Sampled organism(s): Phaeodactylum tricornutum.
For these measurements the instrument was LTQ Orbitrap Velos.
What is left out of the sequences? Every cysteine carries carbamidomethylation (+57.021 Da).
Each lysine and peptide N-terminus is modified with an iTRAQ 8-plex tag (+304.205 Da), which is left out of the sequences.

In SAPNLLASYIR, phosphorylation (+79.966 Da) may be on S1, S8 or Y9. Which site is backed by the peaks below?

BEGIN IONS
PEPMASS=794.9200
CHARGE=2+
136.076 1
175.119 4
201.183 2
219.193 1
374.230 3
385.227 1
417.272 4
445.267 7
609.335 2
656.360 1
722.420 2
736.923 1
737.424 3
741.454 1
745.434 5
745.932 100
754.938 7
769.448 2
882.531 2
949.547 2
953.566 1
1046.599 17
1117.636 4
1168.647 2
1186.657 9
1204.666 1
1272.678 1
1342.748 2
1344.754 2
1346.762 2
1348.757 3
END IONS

The position is S1, as in S[+79.9663]APNLLASYIR. Compatible with y5 at 609.335, y9 at 1046.599 and y10 at 1117.636: S1. Not compatible: S8. Evidence: y5 at 609.335, y9 at 1046.599 and y10 at 1117.636. Fits S1. Does not fit Y9.

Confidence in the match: 99%
Peaks accounted for: {"y1": 175.119, "y5": 609.335, "y6": 722.420, "y8": 949.547, "y9": 1046.599, "y10": 1117.636, "b2-H3PO4": 445.267, "b4-H3PO4": 656.360, "b5-H3PO4": 769.448, "b6-H3PO4": 882.531, "b7-H3PO4": 953.566, "precursor-H3PO4 2+": 745.932, "Imm-Y": 136.076}